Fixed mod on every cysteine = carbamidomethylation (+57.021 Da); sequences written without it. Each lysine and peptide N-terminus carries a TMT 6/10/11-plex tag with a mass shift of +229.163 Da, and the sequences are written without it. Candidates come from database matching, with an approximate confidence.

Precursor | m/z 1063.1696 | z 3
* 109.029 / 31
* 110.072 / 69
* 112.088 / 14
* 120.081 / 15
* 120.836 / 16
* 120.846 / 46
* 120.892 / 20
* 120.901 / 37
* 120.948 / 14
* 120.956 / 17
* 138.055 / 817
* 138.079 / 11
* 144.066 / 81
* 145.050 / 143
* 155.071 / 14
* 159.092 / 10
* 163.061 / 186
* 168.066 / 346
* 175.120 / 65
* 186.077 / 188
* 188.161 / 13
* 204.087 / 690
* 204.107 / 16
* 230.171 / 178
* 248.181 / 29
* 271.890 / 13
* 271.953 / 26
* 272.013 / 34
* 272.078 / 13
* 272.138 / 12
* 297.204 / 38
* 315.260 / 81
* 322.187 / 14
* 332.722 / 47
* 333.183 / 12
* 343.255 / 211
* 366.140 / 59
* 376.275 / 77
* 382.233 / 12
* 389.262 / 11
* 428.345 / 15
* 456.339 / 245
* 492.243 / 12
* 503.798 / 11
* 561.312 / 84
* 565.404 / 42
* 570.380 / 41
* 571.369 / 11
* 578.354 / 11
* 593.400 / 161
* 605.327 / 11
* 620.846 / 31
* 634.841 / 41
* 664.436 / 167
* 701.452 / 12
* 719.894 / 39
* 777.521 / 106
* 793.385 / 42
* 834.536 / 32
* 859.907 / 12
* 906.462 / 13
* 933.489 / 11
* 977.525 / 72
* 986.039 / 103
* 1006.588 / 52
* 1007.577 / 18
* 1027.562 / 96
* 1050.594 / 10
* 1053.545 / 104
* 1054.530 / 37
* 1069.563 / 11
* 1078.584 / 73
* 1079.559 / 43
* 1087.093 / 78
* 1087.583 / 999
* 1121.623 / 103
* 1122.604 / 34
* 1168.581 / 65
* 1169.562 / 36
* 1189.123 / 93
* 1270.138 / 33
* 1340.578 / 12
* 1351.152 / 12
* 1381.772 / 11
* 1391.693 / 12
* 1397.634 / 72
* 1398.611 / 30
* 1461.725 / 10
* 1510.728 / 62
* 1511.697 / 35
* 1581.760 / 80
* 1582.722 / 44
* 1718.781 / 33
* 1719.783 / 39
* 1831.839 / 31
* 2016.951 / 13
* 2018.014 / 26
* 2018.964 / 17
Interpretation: no confident match

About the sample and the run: Sampled organism(s): Homo sapiens. Recorded for this sample: run type: fraction series; material: synovial tissue; mixed groups: rheumatoid arthritis pools and osteoarthritis pools; extract: high pH reversed-phase peptide fraction. The sample was digested using trypsin. These are HCD spectra acquired on Q Exactive.